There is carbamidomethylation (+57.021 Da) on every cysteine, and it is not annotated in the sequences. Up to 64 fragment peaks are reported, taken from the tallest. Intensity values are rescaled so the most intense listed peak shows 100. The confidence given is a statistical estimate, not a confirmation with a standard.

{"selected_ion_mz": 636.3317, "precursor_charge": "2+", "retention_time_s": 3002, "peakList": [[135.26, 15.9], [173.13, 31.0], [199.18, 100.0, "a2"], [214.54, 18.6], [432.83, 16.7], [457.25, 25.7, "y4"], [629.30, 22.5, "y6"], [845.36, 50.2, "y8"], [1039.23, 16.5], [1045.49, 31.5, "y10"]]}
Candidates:
* LISITDGDGQPR (prob. 0.90)
Mods: none
Formula: C53H90N16O20
Monoisotopic mass: 1270.6517 Da
Error: -2.3 ppm
Matched intensity: 70%
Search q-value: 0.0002
Observed mass: 1270.649 Da

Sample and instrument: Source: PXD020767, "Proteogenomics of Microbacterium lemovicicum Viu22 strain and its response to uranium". Species: Microbacterium sp. LEw-1055. Protein digestion was performed with trypsin. The peptides were measured on Q Exactive HF.